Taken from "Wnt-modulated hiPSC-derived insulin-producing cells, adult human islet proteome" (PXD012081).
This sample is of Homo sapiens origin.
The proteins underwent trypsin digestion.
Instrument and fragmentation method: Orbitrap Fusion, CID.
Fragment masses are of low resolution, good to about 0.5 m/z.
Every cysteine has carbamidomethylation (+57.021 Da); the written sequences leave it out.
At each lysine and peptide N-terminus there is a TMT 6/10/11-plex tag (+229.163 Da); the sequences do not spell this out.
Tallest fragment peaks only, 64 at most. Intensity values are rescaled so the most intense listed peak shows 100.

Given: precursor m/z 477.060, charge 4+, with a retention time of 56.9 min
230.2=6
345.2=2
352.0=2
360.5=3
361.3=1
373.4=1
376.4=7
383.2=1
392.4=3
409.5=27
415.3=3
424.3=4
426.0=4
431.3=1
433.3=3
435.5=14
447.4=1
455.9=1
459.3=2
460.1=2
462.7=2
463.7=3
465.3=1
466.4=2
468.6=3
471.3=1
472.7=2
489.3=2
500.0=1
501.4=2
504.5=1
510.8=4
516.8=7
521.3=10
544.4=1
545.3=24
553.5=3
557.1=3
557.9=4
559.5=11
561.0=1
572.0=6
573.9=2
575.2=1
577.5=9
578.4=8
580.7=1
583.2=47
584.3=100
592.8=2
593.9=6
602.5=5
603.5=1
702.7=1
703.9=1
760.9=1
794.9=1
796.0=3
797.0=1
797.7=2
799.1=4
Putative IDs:
#1 DKDKELLK (prob. 80%)
#2 other (prob. 20%)
Assignments: b1 = 345.2; y1 = 376.4; b3²⁺ = 409.5; b5³⁺ = 435.5; y2 = 489.3; y7³⁺ = 521.3; y5²⁺ = 545.3; y3-H2O = 584.3